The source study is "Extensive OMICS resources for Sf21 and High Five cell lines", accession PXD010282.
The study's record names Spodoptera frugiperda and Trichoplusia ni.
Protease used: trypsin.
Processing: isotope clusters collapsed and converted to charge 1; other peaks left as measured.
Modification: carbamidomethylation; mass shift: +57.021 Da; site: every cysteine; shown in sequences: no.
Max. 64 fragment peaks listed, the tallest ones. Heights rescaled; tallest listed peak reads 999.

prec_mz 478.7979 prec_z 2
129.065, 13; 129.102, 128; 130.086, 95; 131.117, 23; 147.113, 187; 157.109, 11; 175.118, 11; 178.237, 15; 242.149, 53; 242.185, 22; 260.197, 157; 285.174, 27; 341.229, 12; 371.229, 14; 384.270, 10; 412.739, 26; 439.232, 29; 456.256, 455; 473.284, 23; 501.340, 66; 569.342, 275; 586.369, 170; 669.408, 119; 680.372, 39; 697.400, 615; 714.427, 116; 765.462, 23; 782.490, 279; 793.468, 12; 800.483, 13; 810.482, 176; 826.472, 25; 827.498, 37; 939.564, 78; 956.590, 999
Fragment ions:
ion	m/z
y(1) +K	147.113
y(2) +L	260.197
y(4) +LQ	501.340
y(7) +IAD	800.483
b(3) +RIA	341.229
b(4) +D	456.256
b(5) +L	569.342
b(5) 2+	285.174
b(6) +Q	697.400
b(7) +L	810.482
y(1)-H2O	129.102
y(1)-NH3	130.086
y(2)-H2O	242.185
y(3)-NH3	371.229
b(4)-NH3	439.232
b(6)-NH3	680.372
a(6)	669.408
a(7)	782.490
prec	956.590
internal-LQ	242.149
Candidate peptides:
#1 RIADLQLK [high]
Chemical formula: C42H77N13O12; Theoretical neutral mass: 955.5815 Da; Intensity explained: 86%; Cleavages seen: 6 of 7; Precursor neutral mass: 955.581 Da; Order not fixed by the main ion series: I2-A3